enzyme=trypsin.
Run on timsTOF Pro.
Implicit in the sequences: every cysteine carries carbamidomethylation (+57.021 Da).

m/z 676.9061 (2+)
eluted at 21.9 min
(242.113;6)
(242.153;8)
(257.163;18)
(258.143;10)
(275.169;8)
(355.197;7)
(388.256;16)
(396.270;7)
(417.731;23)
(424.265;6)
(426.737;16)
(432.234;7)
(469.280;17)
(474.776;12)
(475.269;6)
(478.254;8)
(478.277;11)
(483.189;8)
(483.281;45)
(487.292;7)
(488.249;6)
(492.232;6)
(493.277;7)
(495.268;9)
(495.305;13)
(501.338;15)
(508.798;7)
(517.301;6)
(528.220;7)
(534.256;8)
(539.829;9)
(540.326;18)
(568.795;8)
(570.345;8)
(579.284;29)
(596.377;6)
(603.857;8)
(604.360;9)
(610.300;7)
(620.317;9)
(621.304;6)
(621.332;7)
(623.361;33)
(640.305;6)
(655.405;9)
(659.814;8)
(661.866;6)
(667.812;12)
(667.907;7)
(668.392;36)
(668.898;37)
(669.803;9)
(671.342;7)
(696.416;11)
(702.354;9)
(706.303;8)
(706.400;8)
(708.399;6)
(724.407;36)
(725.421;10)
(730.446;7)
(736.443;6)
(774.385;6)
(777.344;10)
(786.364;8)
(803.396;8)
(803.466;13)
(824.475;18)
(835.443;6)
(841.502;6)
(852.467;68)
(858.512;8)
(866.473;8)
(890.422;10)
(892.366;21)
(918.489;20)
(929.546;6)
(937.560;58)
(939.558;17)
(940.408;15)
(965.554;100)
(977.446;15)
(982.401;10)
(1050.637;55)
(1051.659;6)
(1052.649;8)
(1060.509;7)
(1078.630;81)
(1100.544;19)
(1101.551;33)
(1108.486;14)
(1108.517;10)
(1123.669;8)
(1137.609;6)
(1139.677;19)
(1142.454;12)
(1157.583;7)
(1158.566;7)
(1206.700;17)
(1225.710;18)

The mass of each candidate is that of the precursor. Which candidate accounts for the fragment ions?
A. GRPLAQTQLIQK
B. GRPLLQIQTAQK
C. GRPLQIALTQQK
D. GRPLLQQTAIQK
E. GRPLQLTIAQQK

The answer is A, GRPLAQTQLIQK.

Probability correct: 0.99
Fragment assignments: y2-H2O 257.163; y2-NH3 258.143; y2 275.169; y3 388.256; a4 396.270; b8-H2O^2 417.731; b4 424.265; b8^2 426.737; b9-NH3^2 474.776; b5-NH3 478.277; b9^2 483.281; b5 495.305; y4 501.338; b10^2 539.829; y10^2 570.345; b11^2 603.857; b11^2 13C 604.360; b6 623.361; parent-H2O^2 667.907; parent-NH3^2 668.392; parent-NH3^2 13C 668.898; a7 696.416; b7-H2O 706.400; b7 724.407; y6 730.446; a8 824.475; b8-NH3 835.443; b8 852.467; y7 858.512; y8 929.546; a9 937.560; b9 965.554; a10 1050.637; b10 1078.630; y10 1139.677; b11 1206.700